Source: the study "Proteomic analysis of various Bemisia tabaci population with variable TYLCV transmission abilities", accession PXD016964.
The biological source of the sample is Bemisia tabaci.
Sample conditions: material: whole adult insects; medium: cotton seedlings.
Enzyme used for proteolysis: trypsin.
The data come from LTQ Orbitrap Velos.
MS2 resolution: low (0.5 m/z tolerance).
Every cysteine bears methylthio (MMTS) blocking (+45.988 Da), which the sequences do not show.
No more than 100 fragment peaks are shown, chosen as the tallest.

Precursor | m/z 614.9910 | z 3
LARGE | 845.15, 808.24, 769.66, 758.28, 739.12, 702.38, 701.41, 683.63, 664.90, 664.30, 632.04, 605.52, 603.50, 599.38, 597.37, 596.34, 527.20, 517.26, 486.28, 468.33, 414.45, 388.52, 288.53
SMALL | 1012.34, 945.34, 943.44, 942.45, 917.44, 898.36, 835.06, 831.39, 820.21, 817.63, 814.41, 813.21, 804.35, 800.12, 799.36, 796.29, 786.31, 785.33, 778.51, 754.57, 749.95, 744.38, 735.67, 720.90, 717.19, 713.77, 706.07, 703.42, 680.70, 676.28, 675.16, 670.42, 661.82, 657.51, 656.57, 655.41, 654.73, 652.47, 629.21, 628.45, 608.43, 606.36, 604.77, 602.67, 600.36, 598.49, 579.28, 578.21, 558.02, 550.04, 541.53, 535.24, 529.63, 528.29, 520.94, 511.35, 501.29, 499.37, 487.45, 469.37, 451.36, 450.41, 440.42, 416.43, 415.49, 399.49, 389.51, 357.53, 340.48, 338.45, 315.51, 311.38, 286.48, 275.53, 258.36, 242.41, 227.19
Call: KDLEIADLNSQVNDLR (almost certain)
Elemental formula: C77H131N23O29; Monoisotopic mass: 1841.9483 Da; Backbone bonds with an ion: 10 of 15; Protein: Troponin I (BEMITA_LOCUS4324, A0A9P0CC62); Protein positions: 120-135; Precursor neutral mass: 1841.951 Da
Labelled peaks: y4 517.26; y6 744.38; y7 831.39; b4 486.28; b5 599.38; b6 670.42; b7 785.33; b12++ 664.30; b13++ 720.90; b14++ 778.51; b15++ 835.06; y4-H2O 499.37; y7-NH3 814.41; b6-H2O 652.47; b11-H2O++ 605.52; b4 isotope 487.45; b5 isotope 600.36; b7 isotope 786.31